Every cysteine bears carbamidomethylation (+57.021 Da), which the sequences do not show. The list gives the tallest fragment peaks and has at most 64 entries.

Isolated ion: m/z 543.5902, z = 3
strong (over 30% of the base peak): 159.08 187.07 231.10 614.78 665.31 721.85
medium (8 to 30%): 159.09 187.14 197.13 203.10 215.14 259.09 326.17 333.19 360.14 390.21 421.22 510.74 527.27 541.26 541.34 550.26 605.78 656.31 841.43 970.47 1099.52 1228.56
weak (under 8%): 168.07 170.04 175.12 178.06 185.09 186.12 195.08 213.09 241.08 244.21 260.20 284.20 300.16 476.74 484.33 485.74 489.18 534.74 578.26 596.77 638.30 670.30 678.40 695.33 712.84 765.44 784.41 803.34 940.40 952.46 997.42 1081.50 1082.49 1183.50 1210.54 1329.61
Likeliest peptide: GEITEEEGKEHGWK [very strong]
Modified residues: none; Mass error: +0.6 ppm; Intensity explained: 82%; Backbone bonds with an ion: 10 of 13; Precursor neutral mass: 1627.749 Da; Order not fixed by the main ion series: G1-E2, K9-E10, W13-K14
Interpreted peaks: 665.31 is y11^2 | 159.08 is a2 | 187.07 is b2 | 231.10 is internal TE | 721.85 is y12^2 | 614.78 is y10^2 | 841.43 is y7 | 1099.52 is y9 | 203.10 is internal TE-CO | 605.78 is y10-H2O^2 | 970.47 is y8 | 541.26 is y9-H2O^2 | 550.26 is y9^2 | 527.27 is y4 | 197.13 is internal IT-H2O | 187.14 is internal IT-CO | 390.21 is y3 | 215.14 is internal IT | 1228.56 is y10 | 333.19 is y2 | 360.14 is internal TEE | 259.09 is internal EE | 159.09 is immonium W | 421.22 is y7^2 | 638.30 is y5-H2O | 1081.50 is y9-H2O | 784.41 is y6 | 712.84 is y12-H2O^2 | 241.08 is internal EE-H2O | 300.16 is b3 | 476.74 is y8-H2O^2 | 952.46 is y8-H2O | 485.74 is y8^2 | 1329.61 is y11 | 213.09 is internal TE-H2O | 1082.49 is y9-NH3 | 186.12 is internal GK | 489.18 is internal TEEE | 1210.54 is y10-H2O

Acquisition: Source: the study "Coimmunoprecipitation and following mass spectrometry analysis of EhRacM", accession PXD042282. The sample was taken from Entamoeba histolytica HM-1:IMSS. The sample: strain: HM-1:IMSS; material: trophozoites; genotype: HA-EhRacM overexpression; treatment: DSP crosslinking; medium: BIS medium; extract: anti-HA co-immunoprecipitation eluate. Proteolysis was carried out with trypsin. Spectrometer: Orbitrap Fusion Lumos.